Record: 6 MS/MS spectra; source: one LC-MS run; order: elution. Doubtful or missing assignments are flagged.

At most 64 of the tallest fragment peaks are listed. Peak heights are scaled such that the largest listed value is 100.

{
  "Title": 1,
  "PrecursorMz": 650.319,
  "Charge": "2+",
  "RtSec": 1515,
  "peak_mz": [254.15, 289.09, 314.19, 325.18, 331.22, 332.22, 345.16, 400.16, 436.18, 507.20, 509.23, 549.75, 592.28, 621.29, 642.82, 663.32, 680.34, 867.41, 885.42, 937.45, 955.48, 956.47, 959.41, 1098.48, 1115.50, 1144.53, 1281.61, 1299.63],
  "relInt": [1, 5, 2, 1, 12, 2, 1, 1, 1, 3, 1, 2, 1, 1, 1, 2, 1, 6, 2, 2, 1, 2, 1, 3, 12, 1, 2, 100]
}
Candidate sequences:
  AIC[Carbamidomethyl]AGFAYDRR [0.90]
Elemental formula: C56H86N18O16S
From protein: Cobaltochelatase subunit CobS (CCNA_03115, A0A0H3CCB1)
Protein's organism: Caulobacter vibrioides
Assigned peaks:
314.19 → y2-NH3
331.22 → y2
345.16 → b3
549.75 → y9-NH3++
592.28 → y4-NH3
663.32 → y5-NH3
680.34 → y5
867.41 → y7-NH3
937.45 → y8-H2O
955.48 → y8
1098.48 → y9-NH3
1115.50 → y9
1299.63 → prec

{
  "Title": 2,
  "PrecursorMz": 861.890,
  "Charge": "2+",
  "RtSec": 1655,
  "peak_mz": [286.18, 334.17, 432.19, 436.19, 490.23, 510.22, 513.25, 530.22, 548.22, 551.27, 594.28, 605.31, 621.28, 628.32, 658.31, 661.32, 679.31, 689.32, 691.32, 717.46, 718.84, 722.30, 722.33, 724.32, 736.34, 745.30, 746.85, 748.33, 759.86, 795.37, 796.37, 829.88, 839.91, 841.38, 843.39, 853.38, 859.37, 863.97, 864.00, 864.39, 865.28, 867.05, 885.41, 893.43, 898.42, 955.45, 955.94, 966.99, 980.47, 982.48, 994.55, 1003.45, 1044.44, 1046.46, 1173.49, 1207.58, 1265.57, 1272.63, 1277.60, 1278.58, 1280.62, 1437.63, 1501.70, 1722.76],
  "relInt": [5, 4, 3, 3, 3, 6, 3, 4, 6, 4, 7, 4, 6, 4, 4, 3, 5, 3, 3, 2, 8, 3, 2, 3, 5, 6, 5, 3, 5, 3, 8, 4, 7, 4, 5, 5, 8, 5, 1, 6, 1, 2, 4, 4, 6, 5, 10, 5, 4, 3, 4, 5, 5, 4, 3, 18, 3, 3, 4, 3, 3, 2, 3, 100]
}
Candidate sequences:
  MTMTTLGQHGDDM[Oxidation]LR [0.90]
Elemental formula: C68H115N21O25S3
From protein: D-xylose 1-dehydrogenase (CCNA_01345, A0A0H3C943)
Protein's organism: Caulobacter vibrioides
Assigned peaks:
548.22 → b5-H2O
621.28 → y11-NH3++
661.32 → b6-H2O
679.31 → b6
736.34 → b7
795.37 → y7-CH4SO
796.37 → y14++
829.88 → prec-CH4SO++
841.38 → y7-H2O
853.38 → prec-NH3++
859.37 → y7
864.39 → b8
1044.44 → y9
1173.49 → b11
1722.76 → prec

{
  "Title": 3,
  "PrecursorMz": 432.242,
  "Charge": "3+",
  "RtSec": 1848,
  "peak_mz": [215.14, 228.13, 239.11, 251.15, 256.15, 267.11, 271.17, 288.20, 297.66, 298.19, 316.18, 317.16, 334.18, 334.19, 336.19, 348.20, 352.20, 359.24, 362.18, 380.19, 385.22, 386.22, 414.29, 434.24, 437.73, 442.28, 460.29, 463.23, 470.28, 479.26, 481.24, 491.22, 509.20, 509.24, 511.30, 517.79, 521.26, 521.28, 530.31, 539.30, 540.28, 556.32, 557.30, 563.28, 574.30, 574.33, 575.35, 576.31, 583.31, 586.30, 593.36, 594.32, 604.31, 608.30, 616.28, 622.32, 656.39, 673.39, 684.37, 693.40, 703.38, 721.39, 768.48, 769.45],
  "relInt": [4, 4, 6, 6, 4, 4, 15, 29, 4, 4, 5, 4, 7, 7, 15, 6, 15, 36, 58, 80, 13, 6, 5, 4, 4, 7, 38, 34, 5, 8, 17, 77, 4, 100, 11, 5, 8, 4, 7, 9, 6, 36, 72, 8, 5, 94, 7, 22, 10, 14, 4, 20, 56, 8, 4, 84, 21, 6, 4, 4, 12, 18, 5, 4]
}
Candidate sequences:
  ELHELVNTALR [0.99]
Elemental formula: C56H95N17O18
From protein: GntR-family transcriptional regulator (CCNA_00824, A0A0H3C5M5)
Protein's organism: Caulobacter vibrioides
Assigned peaks:
215.14 → a2
239.11 → int. HE-CO
251.15 → int. LH
267.11 → int. HE
271.17 → y2-NH3
288.20 → y2
352.20 → a3
359.24 → y3
362.18 → b3-H2O
380.19 → b3
442.28 → y4-H2O
460.29 → y4
479.26 → int. HELV
481.24 → a4
491.22 → b4-H2O
509.24 → b4
517.79 → y9-H2O++
556.32 → y5-H2O
557.30 → y5-NH3
574.33 → y5
594.32 → a5
604.31 → b5-H2O
622.32 → b5
673.39 → y6
703.38 → b6-H2O
721.39 → b6
768.48 → y7-H2O
769.45 → y7-NH3

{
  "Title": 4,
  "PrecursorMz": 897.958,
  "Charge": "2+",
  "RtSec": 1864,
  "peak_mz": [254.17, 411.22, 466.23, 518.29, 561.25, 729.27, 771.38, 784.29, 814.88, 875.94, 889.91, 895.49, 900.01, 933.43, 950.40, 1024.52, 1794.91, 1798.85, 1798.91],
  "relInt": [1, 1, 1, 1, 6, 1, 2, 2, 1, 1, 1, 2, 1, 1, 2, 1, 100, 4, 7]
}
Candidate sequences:
  RPGTMAPAIEPLPDDSK [0.60]
  none of these [0.40]
Assigned peaks:
561.25 → y5
771.38 → y7
895.49 → b9
1024.52 → b10
1794.91 → prec

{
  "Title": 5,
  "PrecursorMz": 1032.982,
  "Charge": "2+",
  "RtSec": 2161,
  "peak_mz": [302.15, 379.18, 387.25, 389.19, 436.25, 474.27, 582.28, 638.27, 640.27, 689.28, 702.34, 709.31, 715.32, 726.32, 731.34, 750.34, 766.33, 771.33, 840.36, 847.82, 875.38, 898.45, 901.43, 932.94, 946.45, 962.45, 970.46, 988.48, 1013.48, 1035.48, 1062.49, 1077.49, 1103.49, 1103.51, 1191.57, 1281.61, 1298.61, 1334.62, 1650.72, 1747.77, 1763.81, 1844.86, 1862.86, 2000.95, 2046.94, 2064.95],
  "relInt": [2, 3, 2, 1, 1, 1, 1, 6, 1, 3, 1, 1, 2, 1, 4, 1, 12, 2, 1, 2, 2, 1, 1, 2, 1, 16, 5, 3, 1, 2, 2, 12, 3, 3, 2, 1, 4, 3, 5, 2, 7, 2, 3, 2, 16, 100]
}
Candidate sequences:
  MAVISNDGSIDPVGAC[Carbamidomethyl]VGM[Oxidation]R [0.99]
Elemental formula: C83H141N25O30S3
From protein: Transcription termination/antitermination protein NusA (nusA, A0A0H3C3M7)
Protein's organism: Caulobacter vibrioides
Assigned peaks:
302.15 → b3
379.18 → y3
638.27 → y5
709.31 → y6
731.34 → b7
766.33 → y7
771.33 → b8-NH3
875.38 → b9
898.45 → y9-CH4SO
962.45 → y9
970.46 → b10-H2O
988.48 → b10
1013.48 → y10-CH4SO
1077.49 → y10
1103.51 → b11
1281.61 → b13-H2O
1334.62 → y13
1650.72 → y16
1763.81 → y17
1844.86 → y18-H2O
1862.86 → y18
2064.95 → prec

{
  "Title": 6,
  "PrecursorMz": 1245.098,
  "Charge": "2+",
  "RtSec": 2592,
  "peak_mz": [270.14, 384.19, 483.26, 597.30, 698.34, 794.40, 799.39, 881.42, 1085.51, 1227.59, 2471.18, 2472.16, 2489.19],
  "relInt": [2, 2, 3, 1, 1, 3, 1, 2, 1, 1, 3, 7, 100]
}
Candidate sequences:
  TPANVNTTNATAFTGFSPFGFNGR [0.90]
Elemental formula: C111H161N31O35
From protein: TonB-dependent outer membrane receptor (CCNA_01738, A0A0H3C848)
Protein's organism: Caulobacter vibrioides
Assigned peaks:
270.14 → b3
384.19 → b4
483.26 → b5
597.30 → b6
698.34 → b7
794.40 → y7
799.39 → b8
881.42 → y8
1085.51 → b11

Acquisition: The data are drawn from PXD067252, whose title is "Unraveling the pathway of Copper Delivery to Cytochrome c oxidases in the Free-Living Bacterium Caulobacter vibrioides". Sample origin: Caulobacter vibrioides NA1000. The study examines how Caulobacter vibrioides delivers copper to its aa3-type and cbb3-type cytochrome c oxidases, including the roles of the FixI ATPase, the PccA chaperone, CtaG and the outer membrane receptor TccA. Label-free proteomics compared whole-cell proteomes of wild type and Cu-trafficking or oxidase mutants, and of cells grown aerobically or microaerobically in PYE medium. Recorded for this sample: strain: NA1000; material: whole cells. Proteins were proteolysed with trypsin. Instrument for these spectra: timsTOF Pro.